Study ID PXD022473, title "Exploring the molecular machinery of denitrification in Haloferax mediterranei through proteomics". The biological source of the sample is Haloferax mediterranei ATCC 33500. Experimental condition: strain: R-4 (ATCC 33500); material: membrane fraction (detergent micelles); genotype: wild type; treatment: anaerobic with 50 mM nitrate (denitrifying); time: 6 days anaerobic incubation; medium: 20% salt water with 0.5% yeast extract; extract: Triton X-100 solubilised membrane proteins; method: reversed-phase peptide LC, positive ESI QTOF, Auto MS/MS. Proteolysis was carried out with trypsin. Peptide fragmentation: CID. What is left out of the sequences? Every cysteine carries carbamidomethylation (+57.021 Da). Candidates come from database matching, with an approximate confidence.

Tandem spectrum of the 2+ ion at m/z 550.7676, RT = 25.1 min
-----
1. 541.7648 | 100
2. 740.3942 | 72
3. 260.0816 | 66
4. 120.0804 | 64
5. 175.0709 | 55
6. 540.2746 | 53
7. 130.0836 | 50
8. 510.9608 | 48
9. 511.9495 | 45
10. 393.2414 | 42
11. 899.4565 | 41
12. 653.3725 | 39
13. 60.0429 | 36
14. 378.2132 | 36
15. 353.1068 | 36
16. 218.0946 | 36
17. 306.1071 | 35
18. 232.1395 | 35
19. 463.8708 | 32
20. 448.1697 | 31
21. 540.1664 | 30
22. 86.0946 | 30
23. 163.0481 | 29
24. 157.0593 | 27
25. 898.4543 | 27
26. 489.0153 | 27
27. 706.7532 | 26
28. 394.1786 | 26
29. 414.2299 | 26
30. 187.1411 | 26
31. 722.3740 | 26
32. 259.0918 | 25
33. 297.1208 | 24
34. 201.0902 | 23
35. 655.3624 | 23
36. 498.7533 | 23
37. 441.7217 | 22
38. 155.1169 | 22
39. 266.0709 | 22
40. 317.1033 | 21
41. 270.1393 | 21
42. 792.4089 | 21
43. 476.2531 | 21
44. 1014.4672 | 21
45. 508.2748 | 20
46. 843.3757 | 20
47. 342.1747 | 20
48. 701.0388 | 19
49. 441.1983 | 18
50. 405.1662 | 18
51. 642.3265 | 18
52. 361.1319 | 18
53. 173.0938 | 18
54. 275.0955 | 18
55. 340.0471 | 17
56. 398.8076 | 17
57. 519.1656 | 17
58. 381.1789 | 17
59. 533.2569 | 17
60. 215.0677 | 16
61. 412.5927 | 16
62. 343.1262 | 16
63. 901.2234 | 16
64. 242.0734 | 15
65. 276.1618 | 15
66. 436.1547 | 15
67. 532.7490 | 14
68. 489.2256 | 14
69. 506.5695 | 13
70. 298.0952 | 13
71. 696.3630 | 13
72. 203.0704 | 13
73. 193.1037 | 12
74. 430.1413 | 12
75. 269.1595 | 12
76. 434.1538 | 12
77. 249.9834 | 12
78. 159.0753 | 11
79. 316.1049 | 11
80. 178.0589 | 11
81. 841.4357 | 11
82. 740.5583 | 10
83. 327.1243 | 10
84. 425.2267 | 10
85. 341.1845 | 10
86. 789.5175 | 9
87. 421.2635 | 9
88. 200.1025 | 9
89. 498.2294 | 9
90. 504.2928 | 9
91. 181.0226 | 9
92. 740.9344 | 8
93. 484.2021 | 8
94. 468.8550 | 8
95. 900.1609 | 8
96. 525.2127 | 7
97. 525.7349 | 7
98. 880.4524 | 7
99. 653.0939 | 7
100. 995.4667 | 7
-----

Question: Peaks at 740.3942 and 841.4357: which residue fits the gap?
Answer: Peak-to-peak difference 101.0415; matches threonine (T), residue mass 101.0477.

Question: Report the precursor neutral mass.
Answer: Result 1099.521 Da; calc: (m/z − 1.00728) × 2.

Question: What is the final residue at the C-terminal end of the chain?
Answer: The residue is arginine (R).

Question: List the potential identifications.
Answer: SDGTSLYTTR
Reliability: high, 99%

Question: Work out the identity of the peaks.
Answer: 276.1618 y2 | 540.2746 y4 | 653.3725 y5 | 740.3942 y6 | 841.4357 y7 | 898.4543 y8 | 260.0816 b3 | 361.1319 b4 | 448.1697 b5 | 722.3740 y6-H2O | 880.4524 y8-H2O | 995.4667 y9-H2O | 242.0734 b3-H2O | 343.1262 b4-H2O | 60.0429 a1 | 175.0709 a2 | 541.7648 p-H2O^2 | 86.0946 immonium L/I